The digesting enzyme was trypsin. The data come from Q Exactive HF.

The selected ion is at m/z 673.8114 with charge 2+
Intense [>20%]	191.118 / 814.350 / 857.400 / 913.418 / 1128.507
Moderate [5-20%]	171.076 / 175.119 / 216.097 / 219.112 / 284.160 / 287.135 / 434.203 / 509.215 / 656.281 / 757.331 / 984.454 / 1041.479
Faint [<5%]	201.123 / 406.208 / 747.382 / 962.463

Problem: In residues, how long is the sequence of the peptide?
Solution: 13 residues in total.

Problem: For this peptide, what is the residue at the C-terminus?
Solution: Residue: arginine (R).

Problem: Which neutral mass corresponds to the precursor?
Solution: Computed: 1345.608 Da. Method: (m/z − 1.00728) × 2.

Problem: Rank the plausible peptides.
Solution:
  FASGAVGTFSC(+57.02)SR (99%)

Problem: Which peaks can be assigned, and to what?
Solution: 814.350 y7; 913.418 y8; 1128.507 y11; 191.118 a2; 175.119 y1; 219.112 b2; 216.097 int(ASG); 757.331 y6; 1041.479 y10; 656.281 y5; 434.203 b5; 287.135 int(ASGA); 984.454 y9; 509.215 y4; 406.208 a5

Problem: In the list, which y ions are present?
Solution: y1, y4, y5, y6, y7, y8, y9, y10 and y11.